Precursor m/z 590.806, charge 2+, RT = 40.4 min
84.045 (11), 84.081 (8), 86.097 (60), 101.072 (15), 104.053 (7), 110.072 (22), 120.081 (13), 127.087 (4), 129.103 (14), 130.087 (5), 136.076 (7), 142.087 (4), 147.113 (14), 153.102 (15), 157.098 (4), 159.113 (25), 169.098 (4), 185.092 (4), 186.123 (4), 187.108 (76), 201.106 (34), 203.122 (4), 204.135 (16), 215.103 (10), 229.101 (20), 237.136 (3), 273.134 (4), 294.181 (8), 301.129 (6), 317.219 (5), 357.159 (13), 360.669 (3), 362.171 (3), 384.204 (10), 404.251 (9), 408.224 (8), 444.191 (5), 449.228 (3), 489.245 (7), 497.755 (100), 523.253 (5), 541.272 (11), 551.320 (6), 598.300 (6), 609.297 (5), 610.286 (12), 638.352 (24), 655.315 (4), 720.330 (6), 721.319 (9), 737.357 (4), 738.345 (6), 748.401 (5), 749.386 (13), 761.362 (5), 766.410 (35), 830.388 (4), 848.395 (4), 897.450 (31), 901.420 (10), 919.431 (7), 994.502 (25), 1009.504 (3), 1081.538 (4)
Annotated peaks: 147.11 = y1+ +K; 204.14 = y2+ +G; 317.22 = y3+ +L; 404.25 = y4+ +S; 551.32 = y5+ +F; 638.35 = y6+ +S; 766.41 = y7+ +Q; 897.45 = y8+ +M; 449.23 = y8++; 994.50 = y9+ +P; 497.76 = y9++; 1081.54 = y10+ +S; 541.27 = y10++; 187.11 = b2+ +VS; 129.10 = y1-H2O+; 130.09 = y1-NH3+; 186.12 = y2-H2O+; 748.40 = y7-H2O+; 749.39 = y7-NH3+; 489.25 = y9-NH3++; 169.10 = b2-H2O+; 159.11 = a2+; 157.10 = internal SP-CO; 185.09 = internal SP; 201.11 = internal PM-CO; 229.10 = internal PM; 357.16 = internal PMQ; 444.19 = internal SPMQ; 84.05 = imm Q-NH3; 84.08 = imm K-NH3; 86.10 = imm L/I; 101.07 = imm Q; 104.05 = imm M; 120.08 = imm F
Sequence: VSPMQSFSLGK
ID confidence: 99%
Modifications: none | Matched intensity: 76% | Backbone bonds with an ion: 10 of 10 | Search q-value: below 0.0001 | Protein: Cytoskeleton protein RodZ (rodZ, A0A6L9JID9) | Organism: Photorhabdus laumondii | Neutral mass: 1179.597 Da
Likely co-fragmented peptide: DVFVHYSAIQSNNFK [z=3] - 215.10 = b2+; 294.18 = y2+; 362.17 = b3+; 408.22 = y3+; 598.30 = b5+; 609.30 = y5+; 737.36 = y6+; 761.36 = b6+; 848.40 = b7+; 919.43 = b8+

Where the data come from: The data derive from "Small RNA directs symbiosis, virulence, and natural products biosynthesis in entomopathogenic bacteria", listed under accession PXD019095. The sample derives from Photorhabdus laumondii. The proteins had been digested by trypsin. Run on Q Exactive.